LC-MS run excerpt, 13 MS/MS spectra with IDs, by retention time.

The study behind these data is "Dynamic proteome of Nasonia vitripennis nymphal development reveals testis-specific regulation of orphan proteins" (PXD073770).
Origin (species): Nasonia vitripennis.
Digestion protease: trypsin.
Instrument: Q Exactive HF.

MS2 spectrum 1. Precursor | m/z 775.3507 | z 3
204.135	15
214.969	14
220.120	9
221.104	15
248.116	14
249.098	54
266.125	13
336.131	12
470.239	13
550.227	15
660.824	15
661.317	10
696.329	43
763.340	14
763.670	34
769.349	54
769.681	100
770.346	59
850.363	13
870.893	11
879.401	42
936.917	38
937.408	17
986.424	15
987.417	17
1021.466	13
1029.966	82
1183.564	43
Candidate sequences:
1) QHSVDGENHHGGGTSKPEHEGK, 0.90
Mods: none
Residues whose order the peaks leave open: Q1-H2, S3-V4, G6-H9, G11-K16, P17-E18, H19-E20, G21-K22
Assignments: 204.14 -> y2 | 470.24 -> y4 | 696.33 -> y6 | 1183.56 -> y12 | 660.82 -> y13++ | 879.40 -> y17++ | 936.92 -> y18++ | 1029.97 -> y20++ | 266.13 -> b2 | 870.89 -> y17-NH3++ | 1021.47 -> y20-NH3++ | 248.12 -> b2-H2O | 249.10 -> b2-NH3 | 336.13 -> b3-NH3 | 550.23 -> b5-NH3 | 986.42 -> b9-H2O | 987.42 -> b19-H2O++ | 769.35 -> p-H2O+++ | 769.68 -> p-NH3+++

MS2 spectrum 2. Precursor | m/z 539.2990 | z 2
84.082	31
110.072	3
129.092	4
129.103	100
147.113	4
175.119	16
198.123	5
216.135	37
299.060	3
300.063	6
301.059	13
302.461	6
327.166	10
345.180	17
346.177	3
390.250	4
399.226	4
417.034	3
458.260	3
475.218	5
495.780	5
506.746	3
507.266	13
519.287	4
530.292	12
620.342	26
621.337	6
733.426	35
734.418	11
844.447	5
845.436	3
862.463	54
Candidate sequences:
1) SKELTESKR, 0.99
Mods: none
Residues whose order the peaks leave open: S7-K8
Assignments: 175.12 -> y1 | 390.25 -> y3 | 519.29 -> y4 | 620.34 -> y5 | 733.43 -> y6 | 862.46 -> y7 | 495.78 -> y8++ | 216.14 -> b2 | 345.18 -> b3 | 458.26 -> b4 | 844.45 -> y7-H2O | 845.44 -> y7-NH3 | 198.12 -> b2-H2O | 327.17 -> b3-H2O | 530.29 -> p-H2O++ | 84.08 -> imm. K-NH3

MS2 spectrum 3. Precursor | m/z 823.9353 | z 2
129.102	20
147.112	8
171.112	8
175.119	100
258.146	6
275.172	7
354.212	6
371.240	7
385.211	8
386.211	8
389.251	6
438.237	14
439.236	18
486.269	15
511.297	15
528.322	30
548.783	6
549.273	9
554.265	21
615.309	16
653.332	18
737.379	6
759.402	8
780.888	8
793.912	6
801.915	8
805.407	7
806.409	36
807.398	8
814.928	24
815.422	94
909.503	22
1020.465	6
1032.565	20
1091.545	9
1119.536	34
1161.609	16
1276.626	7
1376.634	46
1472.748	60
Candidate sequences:
1) LTRDEANYGVPQKR, 0.90
Mods: none
Protein's organism: Nasonia vitripennis
Residues whose order the peaks leave open: L1-R3, A6-G9, P11-K13
Assignments: 175.12 -> y1 | 528.32 -> y4 | 1032.57 -> y9 | 1161.61 -> y10 | 1276.63 -> y11 | 371.24 -> b3 | 486.27 -> b4 | 615.31 -> b5 | 1020.47 -> b9 | 1119.54 -> b10 | 1472.75 -> b13 | 511.30 -> y4-NH3 | 354.21 -> b3-NH3 | 1091.55 -> a10 | 814.93 -> p-H2O++ | 815.42 -> p-NH3++

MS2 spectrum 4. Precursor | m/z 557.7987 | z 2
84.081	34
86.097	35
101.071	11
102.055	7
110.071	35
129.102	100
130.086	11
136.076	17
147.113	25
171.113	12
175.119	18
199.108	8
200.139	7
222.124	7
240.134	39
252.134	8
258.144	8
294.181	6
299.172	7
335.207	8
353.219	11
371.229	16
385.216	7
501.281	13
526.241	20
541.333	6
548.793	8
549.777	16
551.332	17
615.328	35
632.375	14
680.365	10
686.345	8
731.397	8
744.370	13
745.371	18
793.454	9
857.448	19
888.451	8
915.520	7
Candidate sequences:
1) EKLEPVM[+15.9949]PR, 0.99
Mods: oxidation on M7
Residues whose order the peaks leave open: E1-K2, P5-P8
Assignments: 175.12 -> y1 | 615.33 -> y5 | 744.37 -> y6 | 857.45 -> y7 | 258.14 -> b2 | 371.23 -> b3 | 551.33 -> y5-CH4SO | 793.45 -> y7-CH4SO | 240.13 -> b2-H2O | 353.22 -> b3-H2O | 102.06 -> a1 | 548.79 -> p-H2O++ | 84.08 -> imm. K-NH3 | 86.10 -> imm. L/I

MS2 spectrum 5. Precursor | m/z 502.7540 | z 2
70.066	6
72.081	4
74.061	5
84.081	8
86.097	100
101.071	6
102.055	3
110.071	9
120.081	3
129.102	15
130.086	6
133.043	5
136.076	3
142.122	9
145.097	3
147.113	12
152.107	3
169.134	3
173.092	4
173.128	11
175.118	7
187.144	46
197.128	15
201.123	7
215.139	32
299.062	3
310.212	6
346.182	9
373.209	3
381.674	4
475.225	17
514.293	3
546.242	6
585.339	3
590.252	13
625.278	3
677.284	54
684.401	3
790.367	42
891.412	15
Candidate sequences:
1) ITISDEGNR, 0.99
Mods: none
Residues whose order the peaks leave open: G7-N8
Assignments: 175.12 -> y1 | 346.18 -> y3 | 475.23 -> y4 | 590.25 -> y5 | 677.28 -> y6 | 790.37 -> y7 | 891.41 -> y8 | 215.14 -> b2 | 197.13 -> b2-H2O | 310.21 -> b3-H2O | 187.14 -> a2 | 173.13 -> int. IS-CO | 201.12 -> int. IS | 74.06 -> imm. T | 86.10 -> imm. L/I | 102.06 -> imm. E

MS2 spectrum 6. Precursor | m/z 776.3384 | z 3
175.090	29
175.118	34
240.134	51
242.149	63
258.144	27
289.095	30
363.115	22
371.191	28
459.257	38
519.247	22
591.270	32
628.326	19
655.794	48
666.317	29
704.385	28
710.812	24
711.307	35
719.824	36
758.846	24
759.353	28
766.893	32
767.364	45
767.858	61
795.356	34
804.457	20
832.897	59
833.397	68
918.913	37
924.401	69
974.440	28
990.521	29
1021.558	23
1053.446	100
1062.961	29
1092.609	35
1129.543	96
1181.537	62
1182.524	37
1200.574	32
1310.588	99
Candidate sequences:
1) AMC[+57.0215]QGDPETHAPSGNAQEEGIK, 0.90
Mods: carbamidomethylation on C3
Residues whose order the peaks leave open: A1-M2, G5-D6, P7-H10, P12-K22
Assignments: 1129.54 -> y11 | 1200.57 -> y12 | 832.90 -> y16++ | 918.91 -> y18++ | 1062.96 -> y20++ | 363.12 -> b3 | 974.44 -> y19-NH3++ | 175.09 -> a2 | 833.40 -> y16++ isotope
Likely also present: IQEKEEEFENTR (2+, m/z 776.37): 175.12 -> y1 | 242.15 -> b2 | 371.19 -> b3 | 519.25 -> y4 | 628.33 -> b5 | 666.32 -> y5 | 795.36 -> y6 | 924.40 -> y7 | 1053.45 -> y8 | 1181.54 -> y9 | 1310.59 -> y10

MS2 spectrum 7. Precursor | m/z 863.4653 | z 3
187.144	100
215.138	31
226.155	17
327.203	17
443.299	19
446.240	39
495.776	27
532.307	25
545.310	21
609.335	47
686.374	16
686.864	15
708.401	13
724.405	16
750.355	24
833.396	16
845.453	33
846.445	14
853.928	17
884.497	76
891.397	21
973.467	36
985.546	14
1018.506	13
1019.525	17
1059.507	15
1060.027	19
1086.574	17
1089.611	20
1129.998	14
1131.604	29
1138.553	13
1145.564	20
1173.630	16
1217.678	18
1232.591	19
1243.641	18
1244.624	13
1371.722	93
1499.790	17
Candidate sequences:
1) TPKPTGATHVVQPTSTTPQGVTNLR, 0.90
Mods: none
Protein's organism: Nasonia vitripennis
Residues whose order the peaks leave open: T1-K3, P4-H9, P13-T14, S15-T16, P18-R25
Assignments: 884.50 -> y8 | 985.55 -> y9 | 1173.63 -> y11 | 1371.72 -> y13 | 686.37 -> y13++ | 1499.79 -> y14 | 1131.60 -> y22++ | 327.20 -> b3 | 446.24 -> b9++ | 495.78 -> b10++ | 1089.61 -> b11 | 545.31 -> b11++ | 1217.68 -> b12 | 609.34 -> b12++ | 708.40 -> b14++ | 226.16 -> int. PK

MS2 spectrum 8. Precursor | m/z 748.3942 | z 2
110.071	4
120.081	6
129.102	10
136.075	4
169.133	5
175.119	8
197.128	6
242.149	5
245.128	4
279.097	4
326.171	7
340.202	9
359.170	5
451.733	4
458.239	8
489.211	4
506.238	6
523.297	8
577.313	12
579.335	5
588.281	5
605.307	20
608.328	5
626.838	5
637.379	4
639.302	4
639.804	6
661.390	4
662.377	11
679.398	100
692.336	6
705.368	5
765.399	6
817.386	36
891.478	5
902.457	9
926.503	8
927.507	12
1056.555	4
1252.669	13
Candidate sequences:
1) FPFNVPDPPGRPR, 0.90
Mods: none
Residues whose order the peaks leave open: F1-P2, F3-N4, P6-D7, P8-P12
Assignments: 175.12 -> y1 | 679.40 -> y6 | 340.20 -> y6++ | 891.48 -> y8 | 245.13 -> b2 | 506.24 -> b4 | 605.31 -> b5 | 817.39 -> b7 | 662.38 -> y6-NH3 | 489.21 -> b4-NH3 | 588.28 -> b5-NH3 | 577.31 -> a5 | 169.13 -> int. VP-CO | 197.13 -> int. VP | 359.17 -> int. PFN | 458.24 -> int. PFNV | 120.08 -> imm. F

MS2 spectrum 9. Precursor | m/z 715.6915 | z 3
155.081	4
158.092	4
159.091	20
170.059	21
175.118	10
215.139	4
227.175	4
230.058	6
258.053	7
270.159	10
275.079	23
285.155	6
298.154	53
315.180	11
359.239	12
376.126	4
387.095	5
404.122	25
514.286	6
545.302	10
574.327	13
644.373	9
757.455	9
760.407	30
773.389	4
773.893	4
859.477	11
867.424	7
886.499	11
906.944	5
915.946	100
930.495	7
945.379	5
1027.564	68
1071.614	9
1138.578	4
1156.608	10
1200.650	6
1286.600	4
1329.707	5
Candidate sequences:
1) WKPGMSEEEGKELVADAIR, 0.99
Mods: none
Protein's organism: Nasonia vitripennis
Residues whose order the peaks leave open: W1-K2, G4-M5, S6-E7, G10-K11, A15-D16, A17-I18
Assignments: 175.12 -> y1 | 359.24 -> y3 | 545.30 -> y5 | 644.37 -> y6 | 757.46 -> y7 | 886.50 -> y8 | 1071.61 -> y10 | 1200.65 -> y11 | 1329.71 -> y12 | 773.39 -> y14++ | 867.42 -> y16++ | 915.95 -> y17++ | 315.18 -> b2 | 158.09 -> b2++ | 906.94 -> y17-H2O++ | 298.15 -> b2-NH3 | 155.08 -> int. PG | 159.09 -> imm. W | 773.89 -> y14++ isotope
Likely also present: C[+57.0215]NEPAVWSQLAR (2+, m/z 715.84): 275.08 -> b2 | 404.12 -> b3 | 574.33 -> y5 | 760.41 -> y6 | 859.48 -> y7 | 1027.56 -> y9 | 1156.61 -> y10

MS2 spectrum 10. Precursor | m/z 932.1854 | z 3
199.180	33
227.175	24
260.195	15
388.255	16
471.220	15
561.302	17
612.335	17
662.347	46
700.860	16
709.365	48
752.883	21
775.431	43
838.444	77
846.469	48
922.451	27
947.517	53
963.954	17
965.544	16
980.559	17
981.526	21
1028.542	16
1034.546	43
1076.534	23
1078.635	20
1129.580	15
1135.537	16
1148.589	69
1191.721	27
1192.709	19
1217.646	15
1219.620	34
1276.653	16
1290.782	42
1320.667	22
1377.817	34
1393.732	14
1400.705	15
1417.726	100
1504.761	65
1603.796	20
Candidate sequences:
1) LIEQQKPQLLVSPTANSTAITASVER, 0.99
Mods: none
Residues whose order the peaks leave open: E3-Q5, K6-Q8, A22-R26
Assignments: 561.30 -> y5 | 662.35 -> y6 | 775.43 -> y7 | 846.47 -> y8 | 947.52 -> y9 | 1034.55 -> y10 | 1148.59 -> y11 | 1219.62 -> y12 | 1320.67 -> y13 | 1417.73 -> y14 | 709.37 -> y14++ | 1504.76 -> y15 | 752.88 -> y15++ | 227.18 -> b2 | 612.34 -> b5 | 965.54 -> b8 | 1078.64 -> b9 | 1191.72 -> b10 | 1290.78 -> b11 | 1377.82 -> b12 | 1400.71 -> y14-NH3 | 700.86 -> y14-NH3++ | 199.18 -> a2 | 471.22 -> int. PTANS

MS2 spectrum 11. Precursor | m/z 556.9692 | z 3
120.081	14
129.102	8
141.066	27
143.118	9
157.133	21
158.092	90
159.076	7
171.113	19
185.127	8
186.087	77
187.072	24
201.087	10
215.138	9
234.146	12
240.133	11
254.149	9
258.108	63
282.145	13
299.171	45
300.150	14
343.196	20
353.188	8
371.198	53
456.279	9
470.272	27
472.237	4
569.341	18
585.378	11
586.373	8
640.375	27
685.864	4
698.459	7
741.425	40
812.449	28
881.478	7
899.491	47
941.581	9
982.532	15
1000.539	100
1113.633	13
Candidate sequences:
1) NAIGEAITSATAVVHSK, 0.99
Mods: none
Residues whose order the peaks leave open: N1-A2, G4-A6, S16-K17
Assignments: 234.15 -> y2 | 371.20 -> y3 | 470.27 -> y4 | 569.34 -> y5 | 640.38 -> y6 | 741.43 -> y7 | 812.45 -> y8 | 899.49 -> y9 | 1000.54 -> y10 | 1113.63 -> y11 | 685.86 -> y14++ | 186.09 -> b2 | 299.17 -> b3 | 129.10 -> y1-H2O | 353.19 -> y3-H2O | 881.48 -> y9-H2O | 982.53 -> y10-H2O | 282.15 -> b3-NH3 | 158.09 -> a2 | 141.07 -> int. SA-H2O | 143.12 -> int. IG-CO | 157.13 -> int. AI-CO | 159.08 -> int. SA | 171.11 -> int. IG | 185.13 -> int. AI | 187.07 -> int. GE | 201.09 -> int. EA | 215.14 -> int. IT | 258.11 -> int. GEA | 343.20 -> int. ATAV

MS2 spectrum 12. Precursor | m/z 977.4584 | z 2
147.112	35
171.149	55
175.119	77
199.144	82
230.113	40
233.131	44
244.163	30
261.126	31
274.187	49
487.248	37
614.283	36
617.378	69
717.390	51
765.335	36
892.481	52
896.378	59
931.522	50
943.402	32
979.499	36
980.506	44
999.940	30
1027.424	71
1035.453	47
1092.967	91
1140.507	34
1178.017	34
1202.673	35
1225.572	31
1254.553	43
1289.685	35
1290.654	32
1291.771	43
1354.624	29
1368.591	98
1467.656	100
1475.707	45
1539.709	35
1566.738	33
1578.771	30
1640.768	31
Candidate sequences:
1) ASTQVVNNLMMC[+57.0215]EDTIK, 0.99
Mods: carbamidomethylation on C12
Protein's organism: Nasonia vitripennis
Residues whose order the peaks leave open: A1-Q4, C12-I16
Assignments: 147.11 -> y1 | 765.34 -> y6 | 896.38 -> y7 | 1027.42 -> y8 | 1140.51 -> y9 | 1254.55 -> y10 | 1368.59 -> y11 | 1467.66 -> y12 | 1566.74 -> y13 | 487.25 -> b5

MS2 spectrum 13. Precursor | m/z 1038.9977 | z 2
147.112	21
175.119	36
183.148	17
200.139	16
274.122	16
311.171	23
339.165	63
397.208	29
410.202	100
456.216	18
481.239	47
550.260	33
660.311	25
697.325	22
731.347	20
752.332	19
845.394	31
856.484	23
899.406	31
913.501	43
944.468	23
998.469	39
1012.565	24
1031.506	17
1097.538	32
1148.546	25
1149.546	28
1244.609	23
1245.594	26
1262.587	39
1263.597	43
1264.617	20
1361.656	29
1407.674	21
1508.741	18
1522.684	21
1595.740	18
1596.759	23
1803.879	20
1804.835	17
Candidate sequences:
1) LC[+57.0215]PALDYFVVFSSVSC[+57.0215]GR, 0.99
Mods: carbamidomethylation on C2 and carbamidomethylation on C16
Protein's organism: Nasonia vitripennis
Residues whose order the peaks leave open: L1-C2, P3-L5, S12-G17
Assignments: 175.12 -> y1 | 752.33 -> y7 | 899.41 -> y8 | 998.47 -> y9 | 1097.54 -> y10 | 1244.61 -> y11 | 1407.67 -> y12 | 1522.68 -> y13 | 1803.88 -> y16 | 274.12 -> b2 | 845.39 -> y15-NH3++ | 397.21 -> int. PALD